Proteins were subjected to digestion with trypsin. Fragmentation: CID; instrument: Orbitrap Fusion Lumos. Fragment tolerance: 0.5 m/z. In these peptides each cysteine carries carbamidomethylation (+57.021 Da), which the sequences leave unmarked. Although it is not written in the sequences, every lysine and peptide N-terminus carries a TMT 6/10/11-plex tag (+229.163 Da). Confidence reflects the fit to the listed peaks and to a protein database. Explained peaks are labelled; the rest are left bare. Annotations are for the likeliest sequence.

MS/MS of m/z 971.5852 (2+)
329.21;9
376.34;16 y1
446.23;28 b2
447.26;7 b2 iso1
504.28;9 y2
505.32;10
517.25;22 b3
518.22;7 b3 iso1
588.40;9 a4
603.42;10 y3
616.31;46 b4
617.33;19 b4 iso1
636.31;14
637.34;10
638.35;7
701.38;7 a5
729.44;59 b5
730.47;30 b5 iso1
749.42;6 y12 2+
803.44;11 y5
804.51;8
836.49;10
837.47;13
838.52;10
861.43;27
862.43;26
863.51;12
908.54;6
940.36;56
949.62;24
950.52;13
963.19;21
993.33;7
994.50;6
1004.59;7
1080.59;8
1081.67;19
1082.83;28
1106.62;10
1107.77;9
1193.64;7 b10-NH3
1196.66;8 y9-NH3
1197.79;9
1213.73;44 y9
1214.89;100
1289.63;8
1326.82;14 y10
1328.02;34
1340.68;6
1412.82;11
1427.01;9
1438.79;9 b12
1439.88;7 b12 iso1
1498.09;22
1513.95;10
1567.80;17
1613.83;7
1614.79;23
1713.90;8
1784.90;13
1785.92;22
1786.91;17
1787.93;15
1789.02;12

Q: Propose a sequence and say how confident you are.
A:
* TDAVLPLTVAEVQK - 0.99

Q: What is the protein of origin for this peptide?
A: Mesothelin (MSLN, Q13421), residues 536 to 549.